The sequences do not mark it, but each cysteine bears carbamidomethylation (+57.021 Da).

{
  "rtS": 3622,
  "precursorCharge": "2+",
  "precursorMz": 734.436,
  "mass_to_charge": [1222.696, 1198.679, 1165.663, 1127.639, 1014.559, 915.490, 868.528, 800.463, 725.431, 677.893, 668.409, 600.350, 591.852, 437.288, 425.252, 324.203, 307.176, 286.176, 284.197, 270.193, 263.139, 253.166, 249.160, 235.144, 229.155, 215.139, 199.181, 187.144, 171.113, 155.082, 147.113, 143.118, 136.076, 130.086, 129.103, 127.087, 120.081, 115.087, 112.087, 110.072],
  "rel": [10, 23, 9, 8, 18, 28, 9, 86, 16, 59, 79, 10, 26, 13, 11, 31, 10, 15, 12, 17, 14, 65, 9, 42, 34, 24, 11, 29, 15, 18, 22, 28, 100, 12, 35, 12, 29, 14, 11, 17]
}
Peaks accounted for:
229.155,y2 +PL
286.176,y3 +G
600.350,y6 +SAR
800.463,y8 +SL
915.490,y9 +D
1014.559,y10 +V
1127.639,y11 +L
1198.679,y12 +A
677.893,y13++ +R
270.193,b2 +LR
668.409,b6
868.528,b8 +SL
591.852,b11++ +SAR
425.252,y4-NH3
253.166,b2-NH3
324.203,b3-NH3
437.288,b4-NH3
1165.663,b11-NH3
1222.696,b12-NH3
725.431,prec-H2O++
127.087,int. GP-CO
155.082,int. GP
284.197,int. ALV
112.087,Imm-R-NH3
ID: LRALVDSLSARGPL (very strong)
Calculated monoisotopic mass: 1466.8569 Da
Bond coverage: 9 of 13
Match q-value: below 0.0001
Measured neutral mass: 1466.857 Da
Order not fixed by the main ion series: S7-L8, S9-R11, P13-L14

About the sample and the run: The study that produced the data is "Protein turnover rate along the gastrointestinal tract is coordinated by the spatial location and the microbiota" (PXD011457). Origin (species): Mus musculus. Recorded for this sample: fraction: SAX fraction pH 3. Enzymatic digestion was performed using trypsin. Fragmentation = HCD.